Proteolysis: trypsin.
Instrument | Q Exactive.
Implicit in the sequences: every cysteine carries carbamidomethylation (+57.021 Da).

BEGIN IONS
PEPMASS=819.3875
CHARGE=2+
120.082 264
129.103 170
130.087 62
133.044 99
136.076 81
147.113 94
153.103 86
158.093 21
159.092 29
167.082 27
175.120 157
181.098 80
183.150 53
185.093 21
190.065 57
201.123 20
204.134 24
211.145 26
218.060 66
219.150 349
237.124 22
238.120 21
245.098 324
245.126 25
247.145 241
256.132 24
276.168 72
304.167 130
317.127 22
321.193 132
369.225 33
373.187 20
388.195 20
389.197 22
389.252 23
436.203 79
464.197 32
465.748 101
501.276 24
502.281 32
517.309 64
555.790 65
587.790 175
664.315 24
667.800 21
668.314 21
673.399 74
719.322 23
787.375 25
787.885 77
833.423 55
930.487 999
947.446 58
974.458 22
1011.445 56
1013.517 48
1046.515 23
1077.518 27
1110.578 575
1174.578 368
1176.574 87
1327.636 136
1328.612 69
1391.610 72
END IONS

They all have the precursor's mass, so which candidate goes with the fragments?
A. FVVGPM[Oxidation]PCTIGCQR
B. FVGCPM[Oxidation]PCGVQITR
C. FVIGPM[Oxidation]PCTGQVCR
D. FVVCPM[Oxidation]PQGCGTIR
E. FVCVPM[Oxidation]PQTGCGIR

The answer is B.

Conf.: 99%
Fragment ions:
930.487  y8
1110.578  y10-CH4SO
1174.578  y10
219.150  a2
245.098  int(PM[Oxidation])
120.082  F immonium
247.145  b2
587.790  y10++
175.120  y1
1327.636  y12-CH4SO
304.167  b3
465.748  y8++
133.044  C(cam) immonium
436.203  a4
673.399  y6
276.168  y2
1391.610  y12
218.060  int(GC)
555.790  y10-CH4SO++
517.309  y4
190.065  int(GC-CO)
833.423  y7
1013.517  y9-CH4SO
464.197  b4
1077.518  y9
389.252  y3
317.127  int(VGC)
158.093  y1-NH3
667.800  y11++